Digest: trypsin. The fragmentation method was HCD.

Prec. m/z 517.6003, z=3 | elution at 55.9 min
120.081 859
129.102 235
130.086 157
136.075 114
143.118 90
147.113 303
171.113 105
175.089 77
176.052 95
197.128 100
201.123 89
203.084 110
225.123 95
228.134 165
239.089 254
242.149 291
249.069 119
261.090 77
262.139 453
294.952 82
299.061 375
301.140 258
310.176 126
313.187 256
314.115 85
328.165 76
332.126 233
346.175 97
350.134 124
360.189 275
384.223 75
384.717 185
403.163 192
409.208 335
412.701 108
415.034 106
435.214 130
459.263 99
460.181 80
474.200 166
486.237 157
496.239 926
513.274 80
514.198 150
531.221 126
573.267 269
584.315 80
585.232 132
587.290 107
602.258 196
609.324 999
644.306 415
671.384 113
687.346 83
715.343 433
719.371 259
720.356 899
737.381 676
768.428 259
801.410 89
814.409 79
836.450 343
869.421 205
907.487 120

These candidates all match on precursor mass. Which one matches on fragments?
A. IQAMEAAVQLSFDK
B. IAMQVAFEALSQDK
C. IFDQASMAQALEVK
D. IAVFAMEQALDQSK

Option: A; peptide: IQAMEAAVQLSFDK. b and y ions matched in the spectrum: 14 for A, 2 for B, 1 for C and 1 for D.

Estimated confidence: 99%
Fragment annotation:
609.324	y5
496.239	y4
720.356	y6-NH3
120.081	imm(F)
737.381	y6
262.139	y2
715.343	b7
644.306	b6
836.450	y7
409.208	y3
147.113	y1
242.149	b2
360.189	y6-H2O(2+)
573.267	b5
719.371	y6-H2O
313.187	b3
129.102	y1-H2O
332.126	internal AME
403.163	internal AMEA
228.134	internal VQ
130.086	y1-NH3
350.134	internal SFD
907.487	y8
203.084	internal AM
171.113	internal AV
225.123	b2-NH3
143.118	internal AV-CO
201.123	internal LS
314.115	internal AME-H2O
687.346	a7
814.409	b8
261.090	internal ME
175.089	internal AM-CO